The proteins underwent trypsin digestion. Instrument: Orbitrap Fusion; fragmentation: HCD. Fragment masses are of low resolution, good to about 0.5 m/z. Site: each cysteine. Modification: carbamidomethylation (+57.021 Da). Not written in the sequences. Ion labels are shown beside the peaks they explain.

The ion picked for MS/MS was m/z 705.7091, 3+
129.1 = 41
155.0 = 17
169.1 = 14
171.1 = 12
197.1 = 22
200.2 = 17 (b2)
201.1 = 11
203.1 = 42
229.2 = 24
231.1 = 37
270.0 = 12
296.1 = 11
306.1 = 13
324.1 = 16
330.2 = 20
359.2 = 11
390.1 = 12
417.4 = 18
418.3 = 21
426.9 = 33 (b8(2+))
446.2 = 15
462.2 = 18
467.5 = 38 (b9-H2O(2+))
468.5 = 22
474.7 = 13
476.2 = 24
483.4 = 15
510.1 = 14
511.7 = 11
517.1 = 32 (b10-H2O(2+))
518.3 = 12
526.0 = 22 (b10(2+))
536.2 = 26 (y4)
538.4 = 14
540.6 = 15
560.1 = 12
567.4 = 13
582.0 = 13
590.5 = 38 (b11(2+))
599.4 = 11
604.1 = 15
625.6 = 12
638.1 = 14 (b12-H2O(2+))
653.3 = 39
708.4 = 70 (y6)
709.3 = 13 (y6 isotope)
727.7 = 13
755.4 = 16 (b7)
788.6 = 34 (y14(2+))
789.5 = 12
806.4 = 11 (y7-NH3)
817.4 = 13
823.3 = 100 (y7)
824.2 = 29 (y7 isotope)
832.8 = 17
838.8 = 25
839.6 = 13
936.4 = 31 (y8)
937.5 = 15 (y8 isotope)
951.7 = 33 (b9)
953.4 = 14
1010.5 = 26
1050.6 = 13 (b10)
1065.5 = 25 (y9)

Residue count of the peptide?
Residue count: 19.

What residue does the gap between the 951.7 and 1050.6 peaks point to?
Between the peaks lies a gap of 98.9, matching valine (V), for which the residue mass is 99.1.

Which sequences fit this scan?
#1 AKIKVNTPVVEIDGDEMTR (0.99)

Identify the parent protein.
Isocitrate dehydrogenase [NADP] (N4G62_18210, A0ABU5LVK1, Sphingomonas sanguinis), residues 2 to 20; number of other genes with the same peptide: 2.

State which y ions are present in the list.
y4, y6, y7, y8, y9 and y14.

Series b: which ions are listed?
b2, b7, b8, b9, b10 and b11.